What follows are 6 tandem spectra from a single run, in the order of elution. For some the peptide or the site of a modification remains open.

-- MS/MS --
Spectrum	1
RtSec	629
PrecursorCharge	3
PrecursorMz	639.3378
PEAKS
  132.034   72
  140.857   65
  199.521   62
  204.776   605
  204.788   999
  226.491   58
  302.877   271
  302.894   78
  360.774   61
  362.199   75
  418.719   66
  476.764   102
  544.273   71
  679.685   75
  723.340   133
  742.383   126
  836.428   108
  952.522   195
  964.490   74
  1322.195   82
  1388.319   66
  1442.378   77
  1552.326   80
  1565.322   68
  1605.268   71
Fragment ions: 418.719 b8^2+, 476.764 y9^2+, 723.340 b7, 742.383 y7, 836.428 b8, 952.522 y9, 964.490 b9
Best match: KGQ(deam)HAAEIQPLAQSHATK
Estimated probability: 50%
Runners-up: something unlisted (confidence 50%)

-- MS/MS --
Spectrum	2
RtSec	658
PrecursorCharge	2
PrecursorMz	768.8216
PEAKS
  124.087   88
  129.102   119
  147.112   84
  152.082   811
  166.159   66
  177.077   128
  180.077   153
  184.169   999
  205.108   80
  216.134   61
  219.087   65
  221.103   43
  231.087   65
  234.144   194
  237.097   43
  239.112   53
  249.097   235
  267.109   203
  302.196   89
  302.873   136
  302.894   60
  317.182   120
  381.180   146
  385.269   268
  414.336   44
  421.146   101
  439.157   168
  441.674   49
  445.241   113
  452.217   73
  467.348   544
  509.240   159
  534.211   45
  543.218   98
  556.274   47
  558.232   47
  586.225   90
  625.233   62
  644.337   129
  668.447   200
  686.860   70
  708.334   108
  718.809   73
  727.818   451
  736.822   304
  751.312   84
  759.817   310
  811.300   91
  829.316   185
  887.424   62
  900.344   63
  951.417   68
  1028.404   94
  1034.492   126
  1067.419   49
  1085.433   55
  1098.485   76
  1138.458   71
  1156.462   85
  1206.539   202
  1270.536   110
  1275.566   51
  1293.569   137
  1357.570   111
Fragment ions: 129.102 y1-H2O, 147.112 y1, 152.082 a1, 180.077 b1, 216.134 y2-H2O, 234.144 y2, 239.112 a2, 249.097 b2-H2O, 267.109 b2, 317.182 y3-CH4SO, 381.180 y3, 421.146 b4-H2O, 439.157 b4, 441.674 b9-H2O^2+, 445.241 y5-CH4SO, 452.217 y4, 509.240 y5, 534.211 b11-H2O^2+, 543.218 b11^2+, 558.232 a5, 586.225 b5, 625.233 b6-H2O, 644.337 y7-CH4SO, 708.334 y7, 736.822 prec-CH4SO^2+, 759.817 prec-H2O^2+, 811.300 b8-H2O, 829.316 b8, 887.424 y10-CH4SO, 900.344 b9, 951.417 y10, 1028.404 b10, 1034.492 y11-CH4SO, 1067.419 b11-H2O, 1085.433 b11, 1098.485 y11, 1138.458 b12-H2O, 1156.462 b12, 1206.539 y13-CH4SO, 1270.536 y13, 1293.569 y14-CH4SO, 1357.570 y14
Best match: (ac)-HSGDFGADAQGAM(ox)SK
Estimated probability: 80%
Runners-up: something unlisted (confidence 20%)

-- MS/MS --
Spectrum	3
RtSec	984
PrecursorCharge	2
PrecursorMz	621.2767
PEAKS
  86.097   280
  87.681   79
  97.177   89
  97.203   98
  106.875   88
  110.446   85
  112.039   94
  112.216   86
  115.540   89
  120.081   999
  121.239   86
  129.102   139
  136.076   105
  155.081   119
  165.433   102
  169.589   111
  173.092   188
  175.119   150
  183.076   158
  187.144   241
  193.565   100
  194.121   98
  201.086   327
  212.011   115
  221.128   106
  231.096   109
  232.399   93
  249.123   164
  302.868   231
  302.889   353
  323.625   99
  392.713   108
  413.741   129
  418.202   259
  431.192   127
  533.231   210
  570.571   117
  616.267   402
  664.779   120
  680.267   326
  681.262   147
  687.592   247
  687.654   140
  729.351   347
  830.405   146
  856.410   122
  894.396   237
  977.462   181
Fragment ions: 86.097 Imm-L/I, 120.081 Imm-F, 173.092 a2, 175.119 y1, 183.076 b2-H2O, 201.086 b2, 418.202 y3, 431.192 b4-H2O, 533.231 y4, 616.267 y5-CH4SO, 680.267 y5, 729.351 y6-CH4SO, 894.396 y7, 977.462 y8-CH4SO
Best match: EAFTIM(ox)DQN(deam)R
Estimated probability: 60%
Runners-up: EAFTIM(ox)DQ(deam)NR (confidence 35%)
These differ only in where the modification sits.

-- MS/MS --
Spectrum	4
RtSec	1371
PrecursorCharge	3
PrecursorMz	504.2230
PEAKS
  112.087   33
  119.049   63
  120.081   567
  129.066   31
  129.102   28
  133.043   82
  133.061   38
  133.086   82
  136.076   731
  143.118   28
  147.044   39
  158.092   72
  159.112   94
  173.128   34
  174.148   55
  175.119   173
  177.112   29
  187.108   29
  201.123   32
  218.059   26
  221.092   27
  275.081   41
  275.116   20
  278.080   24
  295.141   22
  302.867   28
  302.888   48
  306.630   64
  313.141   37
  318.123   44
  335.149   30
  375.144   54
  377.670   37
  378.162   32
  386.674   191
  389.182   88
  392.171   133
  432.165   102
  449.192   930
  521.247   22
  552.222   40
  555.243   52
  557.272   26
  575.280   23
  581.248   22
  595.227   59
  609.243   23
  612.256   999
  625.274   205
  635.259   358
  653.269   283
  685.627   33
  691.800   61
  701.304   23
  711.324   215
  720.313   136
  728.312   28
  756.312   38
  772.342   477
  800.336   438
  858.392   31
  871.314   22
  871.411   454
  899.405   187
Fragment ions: 112.087 Imm-R-NH3, 136.076 Imm-Y, 158.092 y1-NH3, 175.119 y1, 653.269 y5-H2O, 728.312 y6
Best match: GGYYGAGRGSMYDR isolated at M+1
Estimated probability: 25%
Runners-up: something unlisted (confidence 75%)

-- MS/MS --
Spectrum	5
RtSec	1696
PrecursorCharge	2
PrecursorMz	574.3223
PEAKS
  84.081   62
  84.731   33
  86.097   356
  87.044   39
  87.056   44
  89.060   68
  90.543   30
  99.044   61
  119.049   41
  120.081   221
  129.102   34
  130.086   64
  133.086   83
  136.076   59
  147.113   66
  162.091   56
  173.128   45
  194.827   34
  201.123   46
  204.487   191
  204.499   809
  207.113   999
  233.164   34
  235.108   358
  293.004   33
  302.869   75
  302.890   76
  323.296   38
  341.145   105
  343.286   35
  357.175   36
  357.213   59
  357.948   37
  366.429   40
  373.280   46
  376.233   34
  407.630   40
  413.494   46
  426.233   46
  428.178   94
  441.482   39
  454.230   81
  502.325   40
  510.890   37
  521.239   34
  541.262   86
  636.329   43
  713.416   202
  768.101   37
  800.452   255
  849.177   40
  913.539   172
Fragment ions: 84.081 Imm-K-NH3, 86.097 Imm-L/I, 87.056 Imm-N, 120.081 Imm-F, 129.102 y1-H2O, 130.086 y1-NH3, 147.113 y1, 173.128 internal-LS-CO, 201.123 internal-LS, 207.113 a2, 235.108 b2, 341.145 internal-PNQ(deam), 357.175 internal-NQ(deam)I, 357.213 y6^2+, 373.280 y3, 428.178 internal-SPNQ(deam), 454.230 internal-PNQ(deam)I, 502.325 y4, 713.416 y6, 800.452 y7, 913.539 y8
Best match: SFLSPNQ(deam)ILK
Estimated probability: 90%
Runners-up: SFLSPN(deam)QILK (confidence 10%)
These differ only in where the modification sits.
Matched intensity: 59%
Stretches of unproven order: S1-F2, P5-N6

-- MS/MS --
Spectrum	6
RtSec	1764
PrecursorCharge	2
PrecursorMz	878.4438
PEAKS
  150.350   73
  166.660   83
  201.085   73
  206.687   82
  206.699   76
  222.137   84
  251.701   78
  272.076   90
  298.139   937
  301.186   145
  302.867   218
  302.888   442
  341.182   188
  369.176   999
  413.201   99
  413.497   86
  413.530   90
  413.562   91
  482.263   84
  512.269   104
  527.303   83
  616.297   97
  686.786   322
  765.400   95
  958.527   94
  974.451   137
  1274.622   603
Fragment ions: 298.139 b3, 301.186 y3, 341.182 a4, 369.176 b4, 413.201 y4-NH3, 482.263 b5, 512.269 internal-PSVEV, 616.297 y6, 974.451 y9-NH3, 1274.622 y12
Best match: (+26)-VGDAIPSVEVFEGEPGK
Estimated probability: 40%
Runners-up: something unlisted (confidence 60%)

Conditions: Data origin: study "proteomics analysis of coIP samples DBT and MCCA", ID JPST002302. Sample organism: Mus musculus. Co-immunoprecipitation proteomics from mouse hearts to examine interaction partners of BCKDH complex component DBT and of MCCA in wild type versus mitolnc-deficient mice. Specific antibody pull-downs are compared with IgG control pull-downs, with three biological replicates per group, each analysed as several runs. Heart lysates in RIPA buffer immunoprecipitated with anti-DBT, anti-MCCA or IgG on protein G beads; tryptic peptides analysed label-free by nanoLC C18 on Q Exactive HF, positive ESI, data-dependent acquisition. Sample details: treatment: IgG control pull-down. Proteolytic enzyme: trypsin. Fragment ions were generated by HCD.